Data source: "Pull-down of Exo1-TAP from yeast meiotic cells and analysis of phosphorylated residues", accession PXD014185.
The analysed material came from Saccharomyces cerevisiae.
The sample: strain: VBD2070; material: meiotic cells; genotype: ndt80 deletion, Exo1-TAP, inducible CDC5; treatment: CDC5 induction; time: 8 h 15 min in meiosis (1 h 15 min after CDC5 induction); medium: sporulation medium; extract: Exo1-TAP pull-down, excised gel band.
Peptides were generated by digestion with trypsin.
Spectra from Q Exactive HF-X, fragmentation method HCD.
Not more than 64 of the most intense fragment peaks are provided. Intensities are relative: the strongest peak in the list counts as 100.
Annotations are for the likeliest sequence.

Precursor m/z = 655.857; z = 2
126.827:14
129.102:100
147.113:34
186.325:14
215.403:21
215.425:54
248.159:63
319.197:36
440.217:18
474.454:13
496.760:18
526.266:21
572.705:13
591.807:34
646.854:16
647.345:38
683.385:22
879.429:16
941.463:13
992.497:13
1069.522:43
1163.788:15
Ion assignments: y1-H2O 129.102 | y1 147.113 | y2 248.159 | y3 319.197 | b7++ 440.217 | b8++ 496.760 | y9-H2O++ 526.266 | y10++ 591.807 | prec-H2O++ 646.854 | prec-NH3++ 647.345 | y6 683.385 | b7 879.429 | y9 1069.522
Call: KLEEQHNIATK
Certainty: 99%
Chemical formula: C56H95N17O19
Bond coverage: 7 of 10
Source protein: Replication factor C subunit 1 (RFC1, P38630)
Position in protein: 249-259
Taxon: Saccharomyces cerevisiae